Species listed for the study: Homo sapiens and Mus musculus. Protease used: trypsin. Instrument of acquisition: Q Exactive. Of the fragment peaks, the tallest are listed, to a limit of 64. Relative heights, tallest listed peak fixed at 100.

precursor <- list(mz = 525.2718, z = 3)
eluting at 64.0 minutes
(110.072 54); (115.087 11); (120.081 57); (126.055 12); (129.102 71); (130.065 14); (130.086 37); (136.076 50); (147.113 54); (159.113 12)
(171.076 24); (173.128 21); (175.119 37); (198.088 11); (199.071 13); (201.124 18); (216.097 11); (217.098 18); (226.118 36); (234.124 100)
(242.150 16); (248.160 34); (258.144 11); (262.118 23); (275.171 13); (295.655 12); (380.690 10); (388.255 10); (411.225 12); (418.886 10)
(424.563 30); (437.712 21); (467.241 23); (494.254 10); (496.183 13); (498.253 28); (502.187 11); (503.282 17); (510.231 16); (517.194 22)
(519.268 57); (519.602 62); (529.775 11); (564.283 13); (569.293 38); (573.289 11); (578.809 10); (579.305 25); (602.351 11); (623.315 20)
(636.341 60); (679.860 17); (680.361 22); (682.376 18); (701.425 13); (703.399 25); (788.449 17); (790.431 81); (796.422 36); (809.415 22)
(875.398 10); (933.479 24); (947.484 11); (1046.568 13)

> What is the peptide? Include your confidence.
#1 QSSPQLHNLASYTK	firm, 99%

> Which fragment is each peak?
110.072 → immonium H
129.102 → y1-18
130.086 → y1-17
136.076 → immonium Y
147.113 → y1
198.088 → b2-18
199.071 → b2-17
216.097 → b2
226.118 → internal PQ
242.150 → internal QL
248.160 → y2
380.690 → b7-18^2
411.225 → y3
424.563 → y11^3
437.712 → b8-18^2
467.241 → y8^2
494.254 → b9-18^2
498.253 → y4
510.231 → b5-18
519.268 → p-18^3
519.602 → p-17^3
529.775 → b10-18^2
569.293 → y5
573.289 → b11-18^2
578.809 → y10-18^2
579.305 → y10-17^2
623.315 → b6-18
636.341 → y11^2
679.860 → y12^2
680.361 → y12^2+i
682.376 → y6
796.422 → y7
875.398 → b8-17
933.479 → y8
1046.568 → y9